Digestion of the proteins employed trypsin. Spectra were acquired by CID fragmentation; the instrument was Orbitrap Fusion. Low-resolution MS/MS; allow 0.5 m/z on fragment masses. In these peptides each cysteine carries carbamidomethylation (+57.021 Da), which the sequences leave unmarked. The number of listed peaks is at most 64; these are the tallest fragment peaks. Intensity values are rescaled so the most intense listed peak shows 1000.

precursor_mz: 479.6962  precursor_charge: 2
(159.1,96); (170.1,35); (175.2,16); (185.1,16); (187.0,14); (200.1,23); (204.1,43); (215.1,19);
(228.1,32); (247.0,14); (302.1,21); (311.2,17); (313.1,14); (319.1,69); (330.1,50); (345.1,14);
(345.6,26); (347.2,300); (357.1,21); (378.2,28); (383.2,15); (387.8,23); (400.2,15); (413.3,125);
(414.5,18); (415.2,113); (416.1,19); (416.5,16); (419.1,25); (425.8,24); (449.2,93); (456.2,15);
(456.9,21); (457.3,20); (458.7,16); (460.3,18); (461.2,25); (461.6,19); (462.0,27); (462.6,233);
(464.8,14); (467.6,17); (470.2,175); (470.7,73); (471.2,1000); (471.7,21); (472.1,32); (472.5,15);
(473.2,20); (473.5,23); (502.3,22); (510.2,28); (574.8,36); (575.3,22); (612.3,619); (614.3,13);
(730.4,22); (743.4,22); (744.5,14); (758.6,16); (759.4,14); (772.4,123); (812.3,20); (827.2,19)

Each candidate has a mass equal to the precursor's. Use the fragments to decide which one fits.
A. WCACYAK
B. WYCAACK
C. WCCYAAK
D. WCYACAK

Choice D (WCYACAK). Per candidate, the matched b and y ions number 4 for A, 5 for B, 4 for C and 7 for D.

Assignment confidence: firm, 99%
Marked peaks:
200.1: y2-H2O
319.1: a2
347.2: b2
378.2: y3
449.2: y4
471.2: parent-H2O++
510.2: b3
612.3: y5
772.4: y6